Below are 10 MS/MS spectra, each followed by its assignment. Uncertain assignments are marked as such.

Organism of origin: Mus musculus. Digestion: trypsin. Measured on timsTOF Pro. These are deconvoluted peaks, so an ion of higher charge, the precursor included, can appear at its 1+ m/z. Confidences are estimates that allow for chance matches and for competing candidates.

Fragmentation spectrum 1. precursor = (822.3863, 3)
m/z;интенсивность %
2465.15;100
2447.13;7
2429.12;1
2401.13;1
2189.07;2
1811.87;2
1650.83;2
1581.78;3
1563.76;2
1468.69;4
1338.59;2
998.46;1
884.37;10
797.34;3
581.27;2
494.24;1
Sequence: EM[Oxidation]YK[hydroxyisobutyryl]TDLEKDIISDTSGDFR, 0.30; EM[Oxidation]YKTDLEK[hydroxyisobutyryl]DIISDTSGDFR, 0.05
The fragments leave the site open.
Fragment matches for the leading candidate:
mz,ion
494.24,y4
581.27,y5
797.34,y7
884.37,y8
1338.59,b10-NH3
1468.69,b11
1563.76,b12-H2O
1581.78,b12
1811.87,y16
2189.07,y18
2465.15,p

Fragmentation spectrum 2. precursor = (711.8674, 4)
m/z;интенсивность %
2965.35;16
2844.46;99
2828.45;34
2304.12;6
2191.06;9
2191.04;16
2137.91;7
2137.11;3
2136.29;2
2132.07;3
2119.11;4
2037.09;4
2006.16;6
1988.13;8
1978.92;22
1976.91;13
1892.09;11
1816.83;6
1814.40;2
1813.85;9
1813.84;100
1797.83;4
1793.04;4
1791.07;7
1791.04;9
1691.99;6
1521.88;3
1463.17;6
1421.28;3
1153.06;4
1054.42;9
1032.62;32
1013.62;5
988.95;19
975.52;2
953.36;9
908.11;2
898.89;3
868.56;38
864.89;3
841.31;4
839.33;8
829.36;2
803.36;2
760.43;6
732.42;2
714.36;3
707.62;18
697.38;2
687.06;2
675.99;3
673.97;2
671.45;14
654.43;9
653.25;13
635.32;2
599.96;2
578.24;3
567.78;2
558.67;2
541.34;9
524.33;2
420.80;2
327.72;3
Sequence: RGILTLK[hydroxyisobutyryl]YPIEHGIITNWDDM[Oxidation]EK, 0.40
Fragment matches:
mz,ion
327.72,b6^2
541.34,b5
653.25,y5
654.43,b6
707.62,p-NH3^4
839.33,y6
868.56,b7
953.36,y7
988.95,y16^2
1013.62,b8-H2O
1054.42,y8
1791.04,b15
1813.84,y15
1892.09,b16
1976.91,y16
1988.13,b17-H2O
2006.16,b17
2191.04,y17
2304.12,y18
2844.46,p

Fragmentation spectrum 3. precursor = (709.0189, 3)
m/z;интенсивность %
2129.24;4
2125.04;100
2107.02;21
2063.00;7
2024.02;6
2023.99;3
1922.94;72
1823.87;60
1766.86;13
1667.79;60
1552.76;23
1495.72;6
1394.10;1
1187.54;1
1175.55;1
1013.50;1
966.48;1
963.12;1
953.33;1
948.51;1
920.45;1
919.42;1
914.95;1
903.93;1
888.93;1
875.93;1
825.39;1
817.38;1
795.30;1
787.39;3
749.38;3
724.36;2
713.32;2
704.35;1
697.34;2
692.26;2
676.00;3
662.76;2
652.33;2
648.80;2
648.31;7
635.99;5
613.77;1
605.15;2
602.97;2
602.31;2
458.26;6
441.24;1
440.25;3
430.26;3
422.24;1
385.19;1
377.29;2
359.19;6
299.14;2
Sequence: TTVGVDGSLYK[hydroxyisobutyryl]MHPQYSR, 0.90
Modified residues: hydroxyisobutyrylation on K11; Precursor error: +1.8 ppm; Bonds covered: 9 of 17; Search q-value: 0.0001; Source protein: Hexokinase-1 (Hk1, P17710)
Fragment matches:
mz,ion
359.19,b4
385.19,y6-H2O^2
440.25,b5-H2O
458.26,b5
648.31,y9^2
787.39,y6
825.39,y13-H2O^2
903.93,y15-NH3^2
1495.72,y11
1552.76,y12
1667.79,y13
1766.86,y14
1823.87,y15
1922.94,y16
2023.99,y17
2125.04,p

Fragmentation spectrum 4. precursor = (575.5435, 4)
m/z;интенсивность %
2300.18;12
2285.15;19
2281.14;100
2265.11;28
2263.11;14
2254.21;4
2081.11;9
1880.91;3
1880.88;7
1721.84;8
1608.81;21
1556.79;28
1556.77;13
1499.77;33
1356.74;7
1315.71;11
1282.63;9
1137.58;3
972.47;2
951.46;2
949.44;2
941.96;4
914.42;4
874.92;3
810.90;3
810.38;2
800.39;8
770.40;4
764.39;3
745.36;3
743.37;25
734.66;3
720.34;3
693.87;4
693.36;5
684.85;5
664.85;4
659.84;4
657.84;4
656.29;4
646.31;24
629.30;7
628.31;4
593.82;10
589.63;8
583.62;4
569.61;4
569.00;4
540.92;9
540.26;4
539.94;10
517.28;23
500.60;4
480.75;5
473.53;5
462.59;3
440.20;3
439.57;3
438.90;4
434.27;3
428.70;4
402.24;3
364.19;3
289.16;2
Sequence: K[hydroxyisobutyryl]FPGIKHEYQANGPEDLNR, 0.60; KFPGIK[hydroxyisobutyryl]HEYQANGPEDLNR, 0.25
The fragments leave the site open.
Source protein: Destrin (Dstn, Q9R0P5)
Fragment matches for the leading candidate:
mz,ion
289.16,y2
402.24,y3
438.90,b10^3
500.60,b12^3
517.28,y4
593.82,b9^2
628.31,y5-H2O
629.30,y5-NH3
646.31,y5
657.84,b10^2
684.85,b11-NH3^2
693.36,b11^2
743.37,y6
770.40,b13-NH3^2
800.39,y7
914.42,y8
949.44,b16^2
1499.77,b12
1556.79,b13
1880.88,b16-NH3

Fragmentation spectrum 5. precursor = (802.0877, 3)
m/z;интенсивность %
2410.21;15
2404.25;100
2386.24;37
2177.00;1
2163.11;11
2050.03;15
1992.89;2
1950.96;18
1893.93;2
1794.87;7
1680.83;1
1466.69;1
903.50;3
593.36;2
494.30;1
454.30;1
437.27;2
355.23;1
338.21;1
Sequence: QLIVGVNK[GG]MDSTEPPYSQKR, 0.20; QLIVGVNKMDSTEPPYSQK[GG]R, 0.15
The fragments leave the site open.
Fragment matches for the leading candidate:
mz,ion
338.21,b3-NH3
454.30,b4
1680.83,y13
1794.87,y14
1893.93,y15
1950.96,y16
2050.03,y17
2163.11,y18
2404.25,p

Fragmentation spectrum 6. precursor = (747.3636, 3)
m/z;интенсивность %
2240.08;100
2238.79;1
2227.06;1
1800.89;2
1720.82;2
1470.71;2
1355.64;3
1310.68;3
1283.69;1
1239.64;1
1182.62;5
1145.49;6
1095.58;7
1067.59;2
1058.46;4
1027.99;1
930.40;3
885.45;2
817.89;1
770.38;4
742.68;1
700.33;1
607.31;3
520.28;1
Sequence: GKPVEK[hydroxyisobutyryl]C[Carbamidomethyl]PLSGAC[Carbamidomethyl]YSPEFK, 0.75; GK[hydroxyisobutyryl]PVEKC[Carbamidomethyl]PLSGAC[Carbamidomethyl]YSPEFK, 0.15
The fragments leave the site open.
Source protein: Coatomer subunit alpha (Copa, Q8CIE6)
Fragment matches for the leading candidate:
mz,ion
520.28,y4
607.31,y5
700.33,int PVEK[hydroxyisobutyryl]C[Carbamidomethyl]
770.38,y6
885.45,b7
930.40,y7
1027.99,y17^2
1058.46,y9
1067.59,a9
1095.58,b9
1145.49,y10
1182.62,b10
1239.64,b11
1310.68,b12
1355.64,y12
1470.71,b13
1720.82,b15
2240.08,p

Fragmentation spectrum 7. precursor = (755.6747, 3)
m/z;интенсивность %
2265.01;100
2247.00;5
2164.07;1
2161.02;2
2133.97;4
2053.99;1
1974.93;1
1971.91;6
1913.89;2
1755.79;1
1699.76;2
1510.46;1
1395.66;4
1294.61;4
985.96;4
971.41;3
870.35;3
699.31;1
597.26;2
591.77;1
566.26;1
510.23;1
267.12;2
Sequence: MYGK[hydroxyisobutyryl]SLYHDITGDTSGDYR, 0.40
Fragment matches:
mz,ion
267.12,a2
510.23,y4
566.26,b4
597.26,y5
870.35,y8
971.41,y9
985.96,y17^2
1294.61,b10
1395.66,b11
1699.76,y15
1755.79,b15
1913.89,y16
2133.97,y18
2265.01,p

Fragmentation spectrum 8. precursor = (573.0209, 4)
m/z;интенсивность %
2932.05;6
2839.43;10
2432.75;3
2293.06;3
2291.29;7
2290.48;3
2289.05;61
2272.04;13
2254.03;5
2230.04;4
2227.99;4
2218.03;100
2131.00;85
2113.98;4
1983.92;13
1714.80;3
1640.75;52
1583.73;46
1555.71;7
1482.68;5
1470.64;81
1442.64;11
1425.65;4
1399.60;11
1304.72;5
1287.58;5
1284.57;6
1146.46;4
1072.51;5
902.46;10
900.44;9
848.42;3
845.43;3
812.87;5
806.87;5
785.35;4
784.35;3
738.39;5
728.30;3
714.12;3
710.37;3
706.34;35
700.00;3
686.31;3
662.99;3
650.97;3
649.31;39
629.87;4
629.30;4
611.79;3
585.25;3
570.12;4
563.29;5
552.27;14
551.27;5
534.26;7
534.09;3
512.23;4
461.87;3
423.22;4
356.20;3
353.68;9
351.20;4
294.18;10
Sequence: ASFNHFDK[hydroxyisobutyryl]DHGGALGPEEFK, 0.85
Modified residues: hydroxyisobutyrylation on K8; Precursor error: +2.0 ppm; Bonds covered: 10 of 19; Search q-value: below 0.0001; Source protein: Alpha-actinin-4 (Actn4, P57780)
Fragment matches:
mz,ion
294.18,y2
353.68,y6^2
423.22,y3
534.26,y4-H2O
552.27,y4
649.31,y5
686.31,b6-H2O
706.34,y6
1399.60,b12
1442.64,a13
1470.64,b13
1583.73,b14
1640.75,b15
1714.80,y15-H2O
1983.92,y17
2113.98,y18-NH3
2131.00,y18
2218.03,y19
2289.05,p

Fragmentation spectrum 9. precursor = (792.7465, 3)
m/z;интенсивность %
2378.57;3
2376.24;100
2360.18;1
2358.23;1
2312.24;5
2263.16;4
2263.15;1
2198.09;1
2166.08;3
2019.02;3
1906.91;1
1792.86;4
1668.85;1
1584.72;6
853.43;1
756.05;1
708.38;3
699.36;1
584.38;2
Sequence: IPFLLSGTSYK[hydroxyisobutyryl]DLM[Oxidation]PHDLAR, 0.35
Fragment matches:
mz,ion
584.38,b5
708.38,y6
1668.85,b14
1792.86,y15
2019.02,y17
2166.08,y18
2263.15,y19
2376.24,p

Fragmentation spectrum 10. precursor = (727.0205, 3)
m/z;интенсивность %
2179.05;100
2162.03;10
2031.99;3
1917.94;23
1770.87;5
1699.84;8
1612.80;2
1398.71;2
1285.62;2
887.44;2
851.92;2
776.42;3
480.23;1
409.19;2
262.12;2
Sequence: FNFASDVIDHWASVEK[Carboxymethyl]AGK, 0.35
Fragment matches:
mz,ion
262.12,b2
409.19,b3
480.23,b4
776.42,y7
1285.62,y11
1398.71,y12
1612.80,y14
1699.84,y15
1770.87,y16
1917.94,y17
2031.99,y18
2179.05,p